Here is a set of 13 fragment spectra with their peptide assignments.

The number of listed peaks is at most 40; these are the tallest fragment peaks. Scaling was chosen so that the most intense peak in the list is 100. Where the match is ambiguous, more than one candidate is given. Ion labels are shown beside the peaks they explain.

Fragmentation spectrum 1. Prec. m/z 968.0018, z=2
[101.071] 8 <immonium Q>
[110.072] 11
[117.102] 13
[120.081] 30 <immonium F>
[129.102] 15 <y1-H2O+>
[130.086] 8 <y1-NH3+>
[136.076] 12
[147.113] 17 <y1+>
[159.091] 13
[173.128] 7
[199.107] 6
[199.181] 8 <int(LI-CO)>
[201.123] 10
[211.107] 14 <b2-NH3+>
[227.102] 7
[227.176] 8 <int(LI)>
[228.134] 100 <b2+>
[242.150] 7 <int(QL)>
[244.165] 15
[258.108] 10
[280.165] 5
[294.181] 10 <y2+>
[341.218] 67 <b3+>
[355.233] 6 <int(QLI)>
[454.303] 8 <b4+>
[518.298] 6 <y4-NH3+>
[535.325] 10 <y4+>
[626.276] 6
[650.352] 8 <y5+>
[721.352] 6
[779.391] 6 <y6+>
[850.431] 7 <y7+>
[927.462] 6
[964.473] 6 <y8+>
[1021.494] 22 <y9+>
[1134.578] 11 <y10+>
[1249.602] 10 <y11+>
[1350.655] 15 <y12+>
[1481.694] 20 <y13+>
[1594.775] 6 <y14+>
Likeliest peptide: VQLIMTDLGNAEDQIFK, probability 0.99
Formula: C85H139N21O28S | Bond coverage: 14 of 16 | Protein match: 5'-3' exoribonuclease 2 homolog (Rat1, Q9VM71)

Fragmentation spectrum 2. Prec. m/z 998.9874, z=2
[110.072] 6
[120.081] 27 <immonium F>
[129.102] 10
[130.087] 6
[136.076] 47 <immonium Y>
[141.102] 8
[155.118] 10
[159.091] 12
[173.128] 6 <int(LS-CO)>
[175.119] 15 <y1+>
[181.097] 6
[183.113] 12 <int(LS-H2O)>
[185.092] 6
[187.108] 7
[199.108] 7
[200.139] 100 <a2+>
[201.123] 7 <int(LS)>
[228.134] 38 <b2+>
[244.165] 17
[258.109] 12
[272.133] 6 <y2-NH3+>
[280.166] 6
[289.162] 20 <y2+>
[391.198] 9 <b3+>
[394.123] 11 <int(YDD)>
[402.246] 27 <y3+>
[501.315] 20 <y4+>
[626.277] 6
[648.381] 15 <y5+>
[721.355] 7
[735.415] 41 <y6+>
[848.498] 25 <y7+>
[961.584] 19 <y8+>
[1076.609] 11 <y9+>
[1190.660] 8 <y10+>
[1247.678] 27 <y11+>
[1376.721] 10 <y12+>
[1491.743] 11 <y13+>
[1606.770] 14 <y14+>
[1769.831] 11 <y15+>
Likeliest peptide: NIYDDEGNDLLSFVINR, probability 0.99
Formula: C87H133N23O31 | Bond coverage: 15 of 16

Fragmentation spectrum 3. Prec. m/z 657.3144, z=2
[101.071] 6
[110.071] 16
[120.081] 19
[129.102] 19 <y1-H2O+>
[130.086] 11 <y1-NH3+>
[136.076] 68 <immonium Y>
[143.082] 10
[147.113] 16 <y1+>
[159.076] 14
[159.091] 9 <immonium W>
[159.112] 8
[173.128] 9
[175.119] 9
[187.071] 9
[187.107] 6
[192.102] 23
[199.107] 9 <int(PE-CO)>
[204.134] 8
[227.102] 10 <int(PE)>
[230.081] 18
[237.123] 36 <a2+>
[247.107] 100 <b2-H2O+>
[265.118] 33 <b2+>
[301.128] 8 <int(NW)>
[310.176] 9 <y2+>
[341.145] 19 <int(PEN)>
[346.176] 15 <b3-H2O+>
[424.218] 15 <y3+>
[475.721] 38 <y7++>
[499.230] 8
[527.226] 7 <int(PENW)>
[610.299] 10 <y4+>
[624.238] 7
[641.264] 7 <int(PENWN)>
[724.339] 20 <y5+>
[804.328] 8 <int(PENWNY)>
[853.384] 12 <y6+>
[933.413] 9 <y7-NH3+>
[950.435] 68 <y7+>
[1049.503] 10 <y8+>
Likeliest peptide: YTVPENWNYK, probability 0.99
Formula: C62H84N14O18 | Bond coverage: 8 of 9 | Protein match: Flap endonuclease 1 (Fen1, Q7K7A9)

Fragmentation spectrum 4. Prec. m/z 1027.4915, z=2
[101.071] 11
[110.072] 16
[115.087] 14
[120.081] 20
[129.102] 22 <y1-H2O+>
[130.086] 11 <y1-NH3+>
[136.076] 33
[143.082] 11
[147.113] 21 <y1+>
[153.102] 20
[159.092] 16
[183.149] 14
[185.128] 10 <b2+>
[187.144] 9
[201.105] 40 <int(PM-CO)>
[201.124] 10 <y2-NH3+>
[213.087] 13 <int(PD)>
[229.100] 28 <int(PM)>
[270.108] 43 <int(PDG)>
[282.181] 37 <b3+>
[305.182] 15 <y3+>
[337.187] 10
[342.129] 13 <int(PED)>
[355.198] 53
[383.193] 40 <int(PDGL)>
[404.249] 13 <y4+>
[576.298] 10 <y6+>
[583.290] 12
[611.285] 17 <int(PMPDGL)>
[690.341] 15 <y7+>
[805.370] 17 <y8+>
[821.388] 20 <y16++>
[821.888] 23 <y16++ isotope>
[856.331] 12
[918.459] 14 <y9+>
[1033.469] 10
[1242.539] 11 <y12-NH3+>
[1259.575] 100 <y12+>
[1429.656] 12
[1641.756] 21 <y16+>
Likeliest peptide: ALPMPDGLPEDIDNGDVSAK, probability 0.99
Formula: C87H140N22O33S | Bond coverage: 11 of 19 | Protein match: Eukaryotic translation elongation factor 2 (eEF2, P13060)

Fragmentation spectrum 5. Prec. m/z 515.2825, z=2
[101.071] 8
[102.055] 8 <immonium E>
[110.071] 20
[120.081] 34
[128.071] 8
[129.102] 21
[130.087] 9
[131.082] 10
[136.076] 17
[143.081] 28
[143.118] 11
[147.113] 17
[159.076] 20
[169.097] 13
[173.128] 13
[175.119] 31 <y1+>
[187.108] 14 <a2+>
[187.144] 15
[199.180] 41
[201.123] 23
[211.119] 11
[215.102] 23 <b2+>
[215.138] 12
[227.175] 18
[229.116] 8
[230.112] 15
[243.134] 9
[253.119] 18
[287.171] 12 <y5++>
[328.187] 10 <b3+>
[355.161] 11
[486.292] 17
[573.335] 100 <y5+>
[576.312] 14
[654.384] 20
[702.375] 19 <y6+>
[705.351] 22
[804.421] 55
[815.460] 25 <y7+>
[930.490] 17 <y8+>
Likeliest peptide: VDLEPTSIR, probability 0.99
Formula: C44H76N12O16 | Bond coverage: 5 of 8

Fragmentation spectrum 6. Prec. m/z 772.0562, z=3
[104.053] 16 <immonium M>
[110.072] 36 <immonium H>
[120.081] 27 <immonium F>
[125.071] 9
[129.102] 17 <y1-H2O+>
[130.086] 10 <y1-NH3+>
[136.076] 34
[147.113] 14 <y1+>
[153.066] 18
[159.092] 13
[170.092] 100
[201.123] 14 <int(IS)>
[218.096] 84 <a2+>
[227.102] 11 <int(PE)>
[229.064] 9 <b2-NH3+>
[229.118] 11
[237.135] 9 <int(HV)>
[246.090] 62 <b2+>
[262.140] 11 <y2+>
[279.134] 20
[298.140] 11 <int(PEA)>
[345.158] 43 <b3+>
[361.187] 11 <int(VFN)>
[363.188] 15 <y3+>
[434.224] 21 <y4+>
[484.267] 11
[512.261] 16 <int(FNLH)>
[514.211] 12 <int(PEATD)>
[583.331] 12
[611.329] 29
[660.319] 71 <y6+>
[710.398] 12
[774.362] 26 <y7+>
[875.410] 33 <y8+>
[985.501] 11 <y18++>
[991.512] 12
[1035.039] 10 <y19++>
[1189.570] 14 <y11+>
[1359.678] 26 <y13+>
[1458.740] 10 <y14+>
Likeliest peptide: NMVFNLHVGISNLTNPEATDK, probability 0.99
Formula: C100H160N28O33S | Bond coverage: 12 of 20 | Protein match: FACT complex subunit spt16 (dre4, Q8IRG6)

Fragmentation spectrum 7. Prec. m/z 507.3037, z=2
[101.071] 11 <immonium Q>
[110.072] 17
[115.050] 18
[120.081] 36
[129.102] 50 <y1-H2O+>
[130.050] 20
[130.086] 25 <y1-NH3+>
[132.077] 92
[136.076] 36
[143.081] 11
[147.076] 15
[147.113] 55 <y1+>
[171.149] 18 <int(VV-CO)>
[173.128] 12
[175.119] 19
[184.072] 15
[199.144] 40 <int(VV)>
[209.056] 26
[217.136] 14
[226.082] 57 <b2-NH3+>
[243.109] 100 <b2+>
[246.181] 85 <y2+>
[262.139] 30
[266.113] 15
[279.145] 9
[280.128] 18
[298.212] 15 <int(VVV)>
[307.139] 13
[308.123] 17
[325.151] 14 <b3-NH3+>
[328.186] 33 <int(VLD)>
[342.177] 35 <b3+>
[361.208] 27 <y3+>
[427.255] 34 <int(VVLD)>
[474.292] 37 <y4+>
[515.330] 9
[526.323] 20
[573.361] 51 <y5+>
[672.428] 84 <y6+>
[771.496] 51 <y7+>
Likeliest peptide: NQVVVLDVK, probability 0.99
Formula: C45H80N12O14 | Bond coverage: 7 of 8 | Protein match: LD17611p (U3-55K, Q8MSW9)

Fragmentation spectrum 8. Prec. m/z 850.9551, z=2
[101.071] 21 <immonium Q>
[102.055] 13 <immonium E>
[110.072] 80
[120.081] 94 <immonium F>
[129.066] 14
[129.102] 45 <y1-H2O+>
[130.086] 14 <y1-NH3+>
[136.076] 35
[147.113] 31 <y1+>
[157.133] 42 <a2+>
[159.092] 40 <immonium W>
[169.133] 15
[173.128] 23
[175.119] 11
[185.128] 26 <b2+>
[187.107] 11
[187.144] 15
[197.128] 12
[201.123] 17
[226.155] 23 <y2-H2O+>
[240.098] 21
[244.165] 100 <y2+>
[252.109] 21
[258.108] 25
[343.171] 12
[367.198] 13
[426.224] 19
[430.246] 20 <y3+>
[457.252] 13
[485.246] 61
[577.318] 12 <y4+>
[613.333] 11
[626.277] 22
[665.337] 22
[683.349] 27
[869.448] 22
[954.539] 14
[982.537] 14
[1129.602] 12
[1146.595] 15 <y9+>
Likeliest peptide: AIEQINENLVFWPK, probability 0.90
Formula: C80H121N19O22 | Bond coverage: 6 of 13 | Protein match: Protein MAK16 homolog (Rbm13, Q9W3B2)

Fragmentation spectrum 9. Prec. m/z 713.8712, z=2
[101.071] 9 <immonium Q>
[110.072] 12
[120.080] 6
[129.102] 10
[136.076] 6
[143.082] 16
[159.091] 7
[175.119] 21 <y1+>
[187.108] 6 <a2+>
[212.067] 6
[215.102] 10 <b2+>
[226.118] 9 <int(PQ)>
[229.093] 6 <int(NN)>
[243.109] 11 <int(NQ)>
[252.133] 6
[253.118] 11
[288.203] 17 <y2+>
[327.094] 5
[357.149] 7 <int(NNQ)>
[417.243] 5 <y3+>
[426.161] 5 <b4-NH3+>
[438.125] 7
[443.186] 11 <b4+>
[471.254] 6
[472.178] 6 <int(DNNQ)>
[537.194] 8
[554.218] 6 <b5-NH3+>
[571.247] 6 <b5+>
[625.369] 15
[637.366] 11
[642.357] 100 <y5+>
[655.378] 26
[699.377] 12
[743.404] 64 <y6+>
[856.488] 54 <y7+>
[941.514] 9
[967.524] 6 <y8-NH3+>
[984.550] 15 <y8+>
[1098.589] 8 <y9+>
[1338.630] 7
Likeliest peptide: VDNNQLTPQELR, probability 0.99
Formula: C59H99N19O22 | Bond coverage: 9 of 11

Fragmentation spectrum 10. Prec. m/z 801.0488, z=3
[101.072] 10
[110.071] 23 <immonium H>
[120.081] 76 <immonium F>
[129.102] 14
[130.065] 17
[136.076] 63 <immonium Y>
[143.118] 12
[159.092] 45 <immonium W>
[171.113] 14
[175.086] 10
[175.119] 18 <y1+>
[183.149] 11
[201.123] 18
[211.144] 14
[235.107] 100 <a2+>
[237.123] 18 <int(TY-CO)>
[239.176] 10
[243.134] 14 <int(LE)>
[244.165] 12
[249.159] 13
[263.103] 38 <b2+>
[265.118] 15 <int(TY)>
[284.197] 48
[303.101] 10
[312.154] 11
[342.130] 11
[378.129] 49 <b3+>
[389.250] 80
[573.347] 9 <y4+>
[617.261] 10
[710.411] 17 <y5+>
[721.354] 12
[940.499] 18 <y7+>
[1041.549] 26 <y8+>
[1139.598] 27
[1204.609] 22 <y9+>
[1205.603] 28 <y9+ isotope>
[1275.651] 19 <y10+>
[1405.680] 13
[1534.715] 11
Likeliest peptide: DFDLTYLEEAYTTEHWLVR, probability 0.99
Formula: C111H157N25O35 | Bond coverage: 9 of 18 | Protein match: dolichyl-diphosphooligosaccharide--protein glycotransferase (Stt3B, Q7KN63)

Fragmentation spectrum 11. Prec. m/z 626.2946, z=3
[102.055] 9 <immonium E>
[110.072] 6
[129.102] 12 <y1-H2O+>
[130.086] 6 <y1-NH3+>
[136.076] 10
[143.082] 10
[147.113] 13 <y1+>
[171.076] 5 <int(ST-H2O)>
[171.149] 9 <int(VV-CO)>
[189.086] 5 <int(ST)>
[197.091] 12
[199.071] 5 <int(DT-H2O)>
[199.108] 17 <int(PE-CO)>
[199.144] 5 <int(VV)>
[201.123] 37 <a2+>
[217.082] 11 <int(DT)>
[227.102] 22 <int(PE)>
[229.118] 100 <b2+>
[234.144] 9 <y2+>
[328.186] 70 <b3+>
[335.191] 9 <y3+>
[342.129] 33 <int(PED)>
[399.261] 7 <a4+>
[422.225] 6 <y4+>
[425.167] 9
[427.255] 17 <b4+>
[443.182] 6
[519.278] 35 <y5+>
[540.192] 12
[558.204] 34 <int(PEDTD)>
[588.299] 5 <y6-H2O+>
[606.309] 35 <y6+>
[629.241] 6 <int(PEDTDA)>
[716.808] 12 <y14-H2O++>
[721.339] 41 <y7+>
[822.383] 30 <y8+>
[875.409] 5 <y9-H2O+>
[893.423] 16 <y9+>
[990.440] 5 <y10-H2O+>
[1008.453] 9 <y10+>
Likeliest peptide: VEVVPEDTDATDSPSTSK, probability 0.99
Formula: C77H125N19O35 | Bond coverage: 13 of 17 | Protein match: Zinc finger protein 593 homolog (CG3224, Q9W3Y0)

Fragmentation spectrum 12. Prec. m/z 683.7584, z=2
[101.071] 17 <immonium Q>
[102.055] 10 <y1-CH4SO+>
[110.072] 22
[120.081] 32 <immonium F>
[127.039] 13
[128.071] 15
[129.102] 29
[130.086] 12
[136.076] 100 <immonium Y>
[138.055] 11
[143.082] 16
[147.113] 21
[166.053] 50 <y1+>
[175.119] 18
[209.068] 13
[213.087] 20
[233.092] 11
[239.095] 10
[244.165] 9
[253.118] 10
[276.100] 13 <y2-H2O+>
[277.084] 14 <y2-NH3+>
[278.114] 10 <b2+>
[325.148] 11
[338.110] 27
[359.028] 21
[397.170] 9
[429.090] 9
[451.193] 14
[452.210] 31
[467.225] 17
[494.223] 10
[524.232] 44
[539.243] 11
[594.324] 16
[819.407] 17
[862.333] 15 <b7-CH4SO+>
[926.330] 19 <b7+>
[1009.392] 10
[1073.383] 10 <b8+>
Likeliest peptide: YNDM(+15.99)RDDFQM(+15.99), probability 0.90
Formula: C55H79N15O22S2 | Bond coverage: 4 of 9 | Protein match: U3 small nucleolar ribonucleoprotein protein IMP3 (mRpS4, Q7JZ53)

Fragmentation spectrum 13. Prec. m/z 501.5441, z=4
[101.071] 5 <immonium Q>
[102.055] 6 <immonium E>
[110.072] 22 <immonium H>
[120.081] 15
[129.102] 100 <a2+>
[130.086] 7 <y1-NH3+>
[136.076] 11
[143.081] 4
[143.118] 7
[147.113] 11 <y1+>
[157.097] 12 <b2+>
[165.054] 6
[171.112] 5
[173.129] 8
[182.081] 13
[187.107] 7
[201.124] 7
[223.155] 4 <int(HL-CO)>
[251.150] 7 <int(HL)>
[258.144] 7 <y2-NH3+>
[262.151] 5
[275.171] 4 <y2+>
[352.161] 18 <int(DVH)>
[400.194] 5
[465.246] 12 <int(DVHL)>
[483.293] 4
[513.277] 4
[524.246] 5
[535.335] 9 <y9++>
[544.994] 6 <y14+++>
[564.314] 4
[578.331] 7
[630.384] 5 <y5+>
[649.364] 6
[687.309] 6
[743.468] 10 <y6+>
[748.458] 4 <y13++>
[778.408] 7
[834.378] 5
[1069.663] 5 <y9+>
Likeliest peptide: GVDVHLLAEPTKLELLQK, probability 0.90
Formula: C91H155N23O27 | Bond coverage: 8 of 17 | Protein match: Pre-mRNA-splicing factor Slu7 (Slu7, Q9VAQ7)

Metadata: Sample origin: Drosophila melanogaster. Enzyme used for proteolysis: trypsin. Acquisition details: instrument Q Exactive, fragmentation HCD.